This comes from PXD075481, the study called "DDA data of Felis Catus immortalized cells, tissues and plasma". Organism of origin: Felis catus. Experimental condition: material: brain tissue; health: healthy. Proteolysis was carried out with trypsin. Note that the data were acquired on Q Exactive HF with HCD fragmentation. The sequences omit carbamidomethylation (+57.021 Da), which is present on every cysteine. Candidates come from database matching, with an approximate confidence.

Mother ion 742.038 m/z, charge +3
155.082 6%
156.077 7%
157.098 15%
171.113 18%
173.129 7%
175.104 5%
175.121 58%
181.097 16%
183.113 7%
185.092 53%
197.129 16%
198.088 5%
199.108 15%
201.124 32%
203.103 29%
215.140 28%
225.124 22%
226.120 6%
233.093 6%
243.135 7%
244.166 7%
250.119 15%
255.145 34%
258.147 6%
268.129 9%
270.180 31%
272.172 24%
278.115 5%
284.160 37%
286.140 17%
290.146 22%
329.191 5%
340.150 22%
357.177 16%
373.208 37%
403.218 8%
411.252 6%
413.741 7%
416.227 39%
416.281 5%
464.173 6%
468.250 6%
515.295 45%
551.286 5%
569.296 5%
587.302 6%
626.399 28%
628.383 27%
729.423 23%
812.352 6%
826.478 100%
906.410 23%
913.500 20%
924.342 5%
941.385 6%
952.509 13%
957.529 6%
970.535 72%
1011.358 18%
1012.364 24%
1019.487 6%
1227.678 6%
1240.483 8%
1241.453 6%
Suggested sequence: TTVTTTMSSSSGLGSPTIVGSPR
Conf.: 0.99
Formula: C91H158N26O36S
Monoisotopic mass: 2223.1053 Da
Share of listed intensity explained: 70%
Bond coverage: 12 of 22
Species: Felis catus
Neutral mass: 2223.092 Da
Order not fixed by the main ion series: V3-T4, T5-S10, S11-L13, G20-S21
Assigned peaks:
y8	826.478
y10	970.535
y1	175.121
b2-H2O	185.092
y5	515.295
y4	416.227
b3-H2O	284.160
y2-NH3	255.145
int. TV	201.124
int. IVG	270.180
b2	203.103
int. TI	215.140
y6	628.383
y2	272.172
y7	729.423
y9	913.500
int. GL	171.113
int. SPT	286.140
int. TI-H2O	197.129
int. PT-H2O	181.097
int. PT	199.108
int. VG	157.098
y10-H2O	952.509
int. SPT-H2O	268.129
b4	403.218
int. TV-H2O	183.113
y8 2+	413.741
int. TV-CO	173.129
y5 2+	258.147
b6-H2O	587.302
y13	1227.678
int. TM	233.093